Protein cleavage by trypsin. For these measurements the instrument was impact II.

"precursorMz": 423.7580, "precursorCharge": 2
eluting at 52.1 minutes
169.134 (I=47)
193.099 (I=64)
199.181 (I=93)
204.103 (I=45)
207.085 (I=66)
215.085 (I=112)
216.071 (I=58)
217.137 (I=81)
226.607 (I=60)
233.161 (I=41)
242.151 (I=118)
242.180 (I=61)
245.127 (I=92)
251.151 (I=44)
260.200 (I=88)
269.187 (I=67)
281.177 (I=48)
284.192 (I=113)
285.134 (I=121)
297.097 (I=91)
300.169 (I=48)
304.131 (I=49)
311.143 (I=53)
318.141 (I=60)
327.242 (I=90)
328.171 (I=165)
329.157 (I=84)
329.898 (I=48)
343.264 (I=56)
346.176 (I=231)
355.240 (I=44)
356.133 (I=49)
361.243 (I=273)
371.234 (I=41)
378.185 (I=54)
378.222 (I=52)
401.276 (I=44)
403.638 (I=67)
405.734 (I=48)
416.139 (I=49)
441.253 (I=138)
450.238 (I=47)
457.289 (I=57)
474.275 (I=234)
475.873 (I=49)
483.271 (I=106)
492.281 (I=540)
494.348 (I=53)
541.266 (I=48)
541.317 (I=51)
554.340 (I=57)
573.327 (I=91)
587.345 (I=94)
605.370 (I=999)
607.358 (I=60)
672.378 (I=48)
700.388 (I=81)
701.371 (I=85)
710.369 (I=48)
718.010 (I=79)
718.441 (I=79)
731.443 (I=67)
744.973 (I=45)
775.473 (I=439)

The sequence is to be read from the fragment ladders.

Since the precursor at m/z 423.7580 has charge 2+, its neutral mass is 845.501 Da.

The y-ion series, read from the C-terminus, with a start of 19.018 (water plus a proton):
y2 260.200: +241.182 = maybe K + L/I; order not shown
y3 361.243: +101.043 = T
y4 492.281: +131.038 = M
y5 605.370: +113.089 = L/I
y6 718.441: +113.071 = L/I
y7 775.473: +57.032 = G
How far from the last y ion to MH+? 71.04 = A

b ions: N-terminus first, starting mass one proton (1.007):
b ion 242.151: +241.144 = maybe L/I + Q; order not shown
b ion 355.240: +113.089 = L/I

Partial sequence: AGLLMT[gap 241.182]. L = Leu or Ile.

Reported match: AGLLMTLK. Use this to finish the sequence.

The gap of 241.182 is LK, calculated 241.179.
Its calculated mass is 845.504 Da, and the precursor gives 845.501.

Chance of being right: 99%
Assignments: {"605.370": "y5", "492.281": "y4", "775.473": "y7", "361.243": "y3", "474.275": "y4-H2O", "346.176": "internal LMT", "328.171": "internal LMT-H2O", "242.151": "b3", "327.242": "a4", "260.200": "y2", "718.441": "y6", "355.240": "b4"}